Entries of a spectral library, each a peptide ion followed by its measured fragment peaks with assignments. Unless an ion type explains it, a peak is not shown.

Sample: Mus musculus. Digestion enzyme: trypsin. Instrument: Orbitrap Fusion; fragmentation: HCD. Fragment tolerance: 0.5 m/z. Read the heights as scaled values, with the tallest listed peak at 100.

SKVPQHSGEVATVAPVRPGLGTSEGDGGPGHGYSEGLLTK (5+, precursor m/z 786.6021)
129.1  35.0 (y1-H2O)
147.1  11.5 (y1)
198.1  6.4 (b2-H2O)
216.2  31.0 (b2)
248.2  14.9 (y2)
297.2  10.9 (b3-H2O)
315.2  27.0 (b3)
361.3  6.6 (y3)
475.8  8.3 (b9++)
525.4  12.7 (b10++)
561.0  20.4 (b11++)
611.5  21.2 (b12++)
629.9  12.4 (y12++)
687.1  31.1 (y14++)
773.1  12.7 (y16++)
847.1  100.0 (y26+++)
870.8  86.7 (y27+++)
903.8  36.5 (y28+++)
937.5  52.0 (y29+++)
961.1  42.5 (y30+++)
1049.5  8.9 (b10)
1093.7  7.5 (y23++)
1120.7  6.2 (b11)
1131.0  11.1 (y35+++)
1269.9  6.6 (y26++)
Posterior probability: 0.99

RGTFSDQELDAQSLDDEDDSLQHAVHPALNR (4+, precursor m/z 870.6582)
129.2  5.5 (a1)
175.1  5.2 (y1)
315.1  7.4 (b3)
396.7  6.5 (b7++)
461.4  20.6 (b8++)
518.0  8.6 (b9++)
549.4  7.3 (b5)
570.4  35.5 (y5)
571.4  11.9 (y5 isotope)
575.5  27.7 (b10++)
611.0  16.2 (b11++)
664.4  17.1 (b6)
665.4  7.1 (b6 isotope)
672.2  16.2 (y12++)
682.5  7.1 (y18+++)
707.4  23.1 (y6)
718.5  13.9 (b13++)
729.5  18.0 (y13++)
787.2  20.8 (y14++)
792.4  23.5 (b7)
851.7  15.4 (y15++)
866.6  9.7 (prec-H2O++++)
877.5  10.9 (y8)
909.2  44.8 (y16++)
921.5  51.5 (b8)
922.5  29.0 (b8 isotope)
966.7  85.4 (y17++)
1014.6  15.4 (y9)
1023.3  52.8 (y18++)
1034.5  19.2 (b9)
1066.8  100.0 (y19++)
1130.8  18.5 (y20++)
1149.5  32.8 (b10)
1150.5  17.3 (b10 isotope)
1166.5  10.3 (y21++)
1220.5  20.7 (b11)
1221.5  13.0 (b11 isotope)
1223.9  23.5 (y22++)
1348.6  5.2 (b12)
Posterior probability: 0.99